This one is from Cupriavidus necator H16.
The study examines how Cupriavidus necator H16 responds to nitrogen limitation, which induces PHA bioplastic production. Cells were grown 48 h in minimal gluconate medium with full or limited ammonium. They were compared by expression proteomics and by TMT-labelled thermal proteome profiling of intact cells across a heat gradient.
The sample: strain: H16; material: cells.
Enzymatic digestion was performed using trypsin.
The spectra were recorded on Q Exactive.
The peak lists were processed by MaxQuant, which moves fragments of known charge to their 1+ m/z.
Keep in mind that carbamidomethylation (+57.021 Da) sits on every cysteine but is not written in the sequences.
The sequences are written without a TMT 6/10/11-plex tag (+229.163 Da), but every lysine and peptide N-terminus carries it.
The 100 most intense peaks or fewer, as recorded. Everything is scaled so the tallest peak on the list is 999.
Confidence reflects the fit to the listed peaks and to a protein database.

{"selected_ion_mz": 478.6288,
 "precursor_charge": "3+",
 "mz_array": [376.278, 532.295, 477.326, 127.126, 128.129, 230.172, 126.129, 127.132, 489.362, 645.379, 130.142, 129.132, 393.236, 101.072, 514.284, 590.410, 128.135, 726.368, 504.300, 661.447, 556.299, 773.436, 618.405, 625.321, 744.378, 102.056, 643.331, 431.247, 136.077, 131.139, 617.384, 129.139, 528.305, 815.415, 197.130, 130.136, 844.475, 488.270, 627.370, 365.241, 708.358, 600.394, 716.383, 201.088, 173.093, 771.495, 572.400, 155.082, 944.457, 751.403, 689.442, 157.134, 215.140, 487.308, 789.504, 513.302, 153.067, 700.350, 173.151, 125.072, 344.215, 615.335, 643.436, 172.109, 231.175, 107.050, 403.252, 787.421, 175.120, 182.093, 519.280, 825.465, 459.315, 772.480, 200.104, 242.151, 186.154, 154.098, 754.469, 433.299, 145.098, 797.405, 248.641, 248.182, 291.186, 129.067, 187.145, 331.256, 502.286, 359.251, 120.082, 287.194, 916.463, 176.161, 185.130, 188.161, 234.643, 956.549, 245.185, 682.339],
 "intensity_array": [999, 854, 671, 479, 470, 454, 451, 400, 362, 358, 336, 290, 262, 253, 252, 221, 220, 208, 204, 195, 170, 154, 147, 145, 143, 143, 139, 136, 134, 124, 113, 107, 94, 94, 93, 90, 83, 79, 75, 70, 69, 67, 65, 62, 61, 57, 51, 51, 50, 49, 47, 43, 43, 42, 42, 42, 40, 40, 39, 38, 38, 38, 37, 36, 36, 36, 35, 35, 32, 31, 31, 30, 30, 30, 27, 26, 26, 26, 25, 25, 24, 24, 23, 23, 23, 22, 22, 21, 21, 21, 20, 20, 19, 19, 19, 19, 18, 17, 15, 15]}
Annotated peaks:
376.278,y1 +K
590.410,y3 +LT
661.447,y4 +A
789.504,y5 +Q
287.194,b1 +G
344.215,b2 +G
431.247,b3 +S
532.295,b4 +T
645.379,b5 +I
773.436,b6 +Q
844.475,b7 +A
359.251,y1-NH3
459.315,y2-H2O
572.400,y3-H2O
643.436,y4-H2O
771.495,y5-H2O
772.480,y5-NH3
514.284,b4-H2O
627.370,b5-H2O
403.252,a3
504.300,a4
617.384,a5
157.134,internal AL-CO
172.109,internal QA-CO
185.130,internal AL
187.145,internal TI-CO
197.130,internal TI-H2O
200.104,internal QA
215.140,internal TI
242.151,internal IQ
101.072,imm. Q
230.172,cleaved tag
126.129,tag reporter
127.126,tag reporter
127.132,tag reporter
128.129,tag reporter
128.135,tag reporter
129.132,tag reporter
129.139,tag reporter
130.136,tag reporter
130.142,tag reporter
131.139,tag reporter
231.175,cleaved tag 13C
Assignment: GGSTIQALTK (probable, 95%)
Elemental formula: C57[13C]8H114N14[15N]2O19 | Precursor mass error: -0.7 ppm | Protein match: Polyribonucleotide nucleotidyltransferase (pnp, Q0KCT4) | Protein positions: 574-583 | Taxon: Cupriavidus necator | Residues whose order the peaks leave open: L8-T9